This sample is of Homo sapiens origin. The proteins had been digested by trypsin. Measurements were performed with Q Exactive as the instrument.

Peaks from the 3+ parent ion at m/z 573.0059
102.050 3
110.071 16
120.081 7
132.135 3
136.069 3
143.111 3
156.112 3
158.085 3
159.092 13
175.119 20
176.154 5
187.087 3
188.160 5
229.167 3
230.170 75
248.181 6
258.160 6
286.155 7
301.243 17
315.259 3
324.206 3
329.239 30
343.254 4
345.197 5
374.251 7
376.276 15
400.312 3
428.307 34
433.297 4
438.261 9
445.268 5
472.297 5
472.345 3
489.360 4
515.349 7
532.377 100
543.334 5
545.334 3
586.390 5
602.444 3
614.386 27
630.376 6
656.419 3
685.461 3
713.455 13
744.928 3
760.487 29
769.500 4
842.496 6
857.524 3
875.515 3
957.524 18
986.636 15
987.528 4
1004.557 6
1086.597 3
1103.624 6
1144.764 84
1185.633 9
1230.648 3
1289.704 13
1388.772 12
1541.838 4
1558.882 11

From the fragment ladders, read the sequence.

A neutral mass of 1715.996 Da follows from the precursor at m/z 573.0059 with charge 3+.

y ions: C-terminus first, starting mass water plus a proton (19.018):
y1 175.119: +156.101 = R
y2 532.377: +357.258 = K(+229.16)
y4 760.487: +228.110 = a gap that may be D + L/I, or E + V, or M + P (this step gives no order)
y5 875.515: +115.028 = D
y6 1004.557: +129.042 = E
y7 1103.624: +99.067 = V
y8 1289.704: +186.080 = W
y9 1388.772: +99.068 = V
Intact peptide (MH+) less the final y ion: 328.23 = V with the terminal +229.16

The b ions, taken from the N-terminus, build up from a proton (1.007):
b1 329.239: +328.232 = V with the terminal +229.16
b2 428.307: +99.068 = V
b3 614.386: +186.079 = W
b4 713.455: +99.069 = V
b5 842.496: +129.041 = E
b6 957.524: +115.028 = D
b8 1185.633: +228.109 = a gap that may be D + L/I, or E + V, or M + P (this step gives no order)
What remains between the final b ion and the whole peptide (MH+, less water)? 513.36 = a gap that may be K(+229.16) + R (this step gives no order)

So far the sequence reads [+229.1629]-VVWVED[228.109 Da]K[+229.1629]R, with masses in place of the unread parts.

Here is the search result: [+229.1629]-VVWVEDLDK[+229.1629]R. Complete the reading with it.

228.109 = LD (calculated 228.111)
Calculated mass 1715.998 Da; observed 1715.996 Da.

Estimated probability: 99%
Interpreted peaks: imm(W) at 159.092, y1 at 175.119, intact tag at 230.170, internal VW-CO at 258.160, internal VW at 286.155, a1 at 301.243, y3²⁺ at 324.206, b1 at 329.239, a2 at 400.312, b2 at 428.307, y5²⁺ at 438.261, y2-NH3 at 515.349, y2 at 532.377, a3 at 586.390, b3 at 614.386, y3-NH3 at 630.376, a4 at 685.461, b4 at 713.455, y4 at 760.487, b5 at 842.496, y5 at 875.515, b6 at 957.524, y6-NH3 at 987.528, y6 at 1004.557, y7-NH3 at 1086.597, y7 at 1103.624, b8 at 1185.633, y8 at 1289.704, y9 at 1388.772